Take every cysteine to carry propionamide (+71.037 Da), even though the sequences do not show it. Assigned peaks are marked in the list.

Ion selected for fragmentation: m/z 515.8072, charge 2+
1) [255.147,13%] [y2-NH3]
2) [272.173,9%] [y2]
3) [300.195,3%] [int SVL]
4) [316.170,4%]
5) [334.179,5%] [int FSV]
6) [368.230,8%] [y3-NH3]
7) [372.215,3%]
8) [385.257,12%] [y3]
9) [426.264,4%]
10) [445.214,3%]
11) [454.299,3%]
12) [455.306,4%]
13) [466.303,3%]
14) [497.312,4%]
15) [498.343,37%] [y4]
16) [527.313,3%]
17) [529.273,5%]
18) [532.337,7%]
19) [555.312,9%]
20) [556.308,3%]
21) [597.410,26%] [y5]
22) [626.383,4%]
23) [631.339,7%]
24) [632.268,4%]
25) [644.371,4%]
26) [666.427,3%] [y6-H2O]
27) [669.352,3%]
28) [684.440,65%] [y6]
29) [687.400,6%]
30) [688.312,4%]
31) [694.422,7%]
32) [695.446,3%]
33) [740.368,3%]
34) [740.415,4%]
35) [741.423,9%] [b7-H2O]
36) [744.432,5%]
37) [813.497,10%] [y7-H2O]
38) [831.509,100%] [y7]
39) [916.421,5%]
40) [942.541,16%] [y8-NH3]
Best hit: AQFSVLLPR, 99%
Elemental formula: C48H79N13O12; Theoretical neutral mass: 1029.5971 Da; Explained intensity: 73%; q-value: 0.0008; Protein match: S-methyl-5'-thioadenosine phosphorylase (MTAP, Q13126); Organism: Homo sapiens; Measured neutral mass: 1029.600 Da; Cleavage: one end was not made by the enzyme; Order not fixed by the main ion series: A1-Q2, P8-R9

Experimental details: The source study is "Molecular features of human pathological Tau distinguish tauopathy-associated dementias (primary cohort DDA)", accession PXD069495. Species: Homo sapiens. Protease for the digest: trypsin. Instrument for these spectra: timsTOF Pro.